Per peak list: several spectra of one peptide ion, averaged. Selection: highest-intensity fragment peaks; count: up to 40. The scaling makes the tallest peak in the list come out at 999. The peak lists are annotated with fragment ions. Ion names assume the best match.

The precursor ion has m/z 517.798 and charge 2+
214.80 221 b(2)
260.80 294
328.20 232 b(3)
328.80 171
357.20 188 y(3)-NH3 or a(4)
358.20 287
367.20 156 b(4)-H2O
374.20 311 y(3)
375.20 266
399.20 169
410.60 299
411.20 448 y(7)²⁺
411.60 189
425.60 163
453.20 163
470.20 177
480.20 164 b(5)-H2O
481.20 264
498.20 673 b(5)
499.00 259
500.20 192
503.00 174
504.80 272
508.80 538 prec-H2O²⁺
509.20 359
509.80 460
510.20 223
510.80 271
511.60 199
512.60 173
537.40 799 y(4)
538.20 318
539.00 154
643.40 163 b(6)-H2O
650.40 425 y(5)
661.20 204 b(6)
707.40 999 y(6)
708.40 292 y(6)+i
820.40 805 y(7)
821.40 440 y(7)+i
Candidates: {"VDLGLYLNK": 0.99}
Elemental formula: C48H79N11O14
Matched intensity: 56%
Cleavages seen: 5 of 8

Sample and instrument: This one is from Danio rerio. Fragmented by CID. Fragment m/z values are accurate only to about 0.5.